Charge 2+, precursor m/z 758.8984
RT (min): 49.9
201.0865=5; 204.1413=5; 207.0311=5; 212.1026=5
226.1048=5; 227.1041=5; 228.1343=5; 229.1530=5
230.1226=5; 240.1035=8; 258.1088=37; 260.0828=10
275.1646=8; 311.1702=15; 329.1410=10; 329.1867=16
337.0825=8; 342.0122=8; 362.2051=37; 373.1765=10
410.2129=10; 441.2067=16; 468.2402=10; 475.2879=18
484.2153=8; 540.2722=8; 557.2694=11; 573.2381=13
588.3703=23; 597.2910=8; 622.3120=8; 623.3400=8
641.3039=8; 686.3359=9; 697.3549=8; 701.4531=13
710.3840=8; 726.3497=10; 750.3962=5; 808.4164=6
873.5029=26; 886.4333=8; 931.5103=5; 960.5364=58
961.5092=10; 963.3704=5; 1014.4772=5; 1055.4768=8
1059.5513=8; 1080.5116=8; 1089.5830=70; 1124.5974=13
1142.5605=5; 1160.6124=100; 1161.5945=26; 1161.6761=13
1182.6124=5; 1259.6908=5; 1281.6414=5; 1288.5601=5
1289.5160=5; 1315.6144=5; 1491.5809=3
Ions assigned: int(AE) 201.09 | int(GAV) 228.13 | b3 258.11 | y4 362.21 | y5 475.29 | y6 588.37 | y7 701.45 | precursor-NH3²⁺ 750.40 | y9 873.50 | y10 960.54 | y11 1089.58 | y12 1160.61 | y13 1259.69 | b14-H2O 1281.64
Possible peptides:
#1 EGAVAESGDIILSGAK (confidence 99%)
Mods: none
Elemental formula: C64H109N17O25
Error: +2.8 ppm
Bond coverage: 9 of 15
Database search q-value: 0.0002
Measured neutral mass: 1515.782 Da
Residues whose order the peaks leave open: E1-A3, G8-D9, S13-K16

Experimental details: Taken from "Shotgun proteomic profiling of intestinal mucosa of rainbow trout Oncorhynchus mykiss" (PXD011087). Organism(s): Oncorhynchus mykiss. Sample details: material: posterior intestinal mucosa; treatment: Yersinia ruckeri biotype 2 (A7959-11) bath exposure; time: 3 days post exposure; extract: FASP tryptic digest. Peptides were generated by digestion with trypsin. MS instrument: TripleTOF 5600.